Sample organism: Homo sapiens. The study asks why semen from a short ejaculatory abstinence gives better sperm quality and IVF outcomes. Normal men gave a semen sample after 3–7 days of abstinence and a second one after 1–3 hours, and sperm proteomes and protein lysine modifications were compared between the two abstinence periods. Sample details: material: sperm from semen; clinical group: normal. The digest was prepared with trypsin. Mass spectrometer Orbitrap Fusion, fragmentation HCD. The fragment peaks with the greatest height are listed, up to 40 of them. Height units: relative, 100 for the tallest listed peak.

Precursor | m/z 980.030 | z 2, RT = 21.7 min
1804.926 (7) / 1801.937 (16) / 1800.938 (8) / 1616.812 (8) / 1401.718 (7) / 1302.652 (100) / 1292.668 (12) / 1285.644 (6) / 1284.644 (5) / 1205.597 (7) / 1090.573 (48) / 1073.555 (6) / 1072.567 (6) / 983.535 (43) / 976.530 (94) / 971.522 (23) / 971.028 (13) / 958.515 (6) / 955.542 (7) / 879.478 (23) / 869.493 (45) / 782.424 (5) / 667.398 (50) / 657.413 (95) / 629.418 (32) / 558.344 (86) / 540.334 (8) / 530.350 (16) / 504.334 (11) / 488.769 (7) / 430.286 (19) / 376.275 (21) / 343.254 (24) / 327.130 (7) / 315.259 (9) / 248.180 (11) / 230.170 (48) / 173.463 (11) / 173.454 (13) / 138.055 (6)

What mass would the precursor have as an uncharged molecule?
It comes to 1958.045 Da, via (m/z − 1.00728) × 2.

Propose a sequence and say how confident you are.
1. [+229.1629]-LSQVPDNPPDYQK[+229.1629] (confident)

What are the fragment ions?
{"1302.652": "y(9)", "657.413": "b(4)", "976.530": "y(6)", "558.344": "b(3)", "667.398": "y(3)", "230.170": "cleaved tag", "1090.573": "y(7)", "869.493": "b(6)", "983.535": "b(7)", "629.418": "a(4)", "343.254": "b(1)", "879.478": "y(5)", "971.522": "precursor-NH3 2+", "376.275": "y(1)", "430.286": "b(2)", "530.350": "a(3)", "971.028": "precursor-H2O 2+", "1292.668": "b(10)", "504.334": "y(2)", "315.259": "a(1)", "540.334": "b(3)-H2O", "1616.812": "y(12)", "1401.718": "y(10)", "327.130": "internal-PDN", "955.542": "a(7)", "488.769": "y(6) 2+", "1205.597": "y(8)", "1285.644": "y(9)-H2O M+1", "958.515": "y(6)-H2O", "1072.567": "y(7)-H2O", "1073.555": "y(7)-NH3", "1284.644": "y(9)-H2O", "782.424": "y(4)"}